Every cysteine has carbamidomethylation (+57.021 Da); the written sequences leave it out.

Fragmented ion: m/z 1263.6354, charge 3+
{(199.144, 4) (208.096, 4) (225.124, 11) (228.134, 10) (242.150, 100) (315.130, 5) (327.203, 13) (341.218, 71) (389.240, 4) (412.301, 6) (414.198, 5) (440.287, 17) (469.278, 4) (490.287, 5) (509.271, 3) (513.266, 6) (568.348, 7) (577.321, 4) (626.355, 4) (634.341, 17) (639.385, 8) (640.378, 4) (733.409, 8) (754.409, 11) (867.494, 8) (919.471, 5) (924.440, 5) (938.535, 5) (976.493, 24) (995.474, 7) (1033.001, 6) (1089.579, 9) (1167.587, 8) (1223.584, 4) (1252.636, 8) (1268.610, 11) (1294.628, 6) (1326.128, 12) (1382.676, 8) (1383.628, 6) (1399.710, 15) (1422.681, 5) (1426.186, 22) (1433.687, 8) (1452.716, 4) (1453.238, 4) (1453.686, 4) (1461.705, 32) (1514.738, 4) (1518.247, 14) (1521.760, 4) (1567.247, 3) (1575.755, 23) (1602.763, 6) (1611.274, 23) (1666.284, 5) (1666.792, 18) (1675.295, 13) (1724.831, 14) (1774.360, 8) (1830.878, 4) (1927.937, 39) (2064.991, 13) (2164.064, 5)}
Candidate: LQVVQADIASIDSDAVVHPTNTDFYIGGEVGSTLEK, 99%
Chemical formula: C166H262N42O59 | Matched intensity: 88% | Backbone bonds with an ion: 27 of 35 | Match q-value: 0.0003 | Residues whose order the peaks leave open: L1-Q2, S13-D14, A15-V16, T20-T22, G28-E29, L34-K36
Identified fragments: y3 389.240, y4 490.287, y5 577.321, y6 634.341, y7 733.409, y9 919.471, y10 976.493, y11 1089.579, y12 1252.636, y13 1399.710, y14 1514.738, y17 1830.878, y18 1927.937, y19 2064.991, y19 2+ 1033.001, y20 2164.064, y22 2+ 1167.587, y24 2+ 1268.610, y25 2+ 1326.128, y26 2+ 1382.676, y27 2+ 1426.186, y28 2+ 1461.705, y29 2+ 1518.247, y30 2+ 1575.755, y31 2+ 1611.274, y32 2+ 1675.295, y33 2+ 1724.831, y34 2+ 1774.360, b2 242.150, b3 341.218, b4 440.287, b5 568.348, b6 639.385, b7 754.409, b8 867.494, b9 938.535, y30-NH3 2+ 1567.247, y31-NH3 2+ 1602.763, y32-NH3 2+ 1666.792, b2-NH3 225.124, internal VV 199.144, internal QV 228.134, internal QAD 315.130, internal QVV 327.203, internal VQAD 414.198

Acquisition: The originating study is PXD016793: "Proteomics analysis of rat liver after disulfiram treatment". The sample analysed here came from Rattus norvegicus. Recorded for this sample: strain: Sprague-Dawley; material: liver; treatment: disulfiram; dose: 100 mg/kg body weight; medium: standard diet; time: 12 weeks. Enzymatic digestion was performed using trypsin. Mass spectrometer Q Exactive, fragmentation HCD.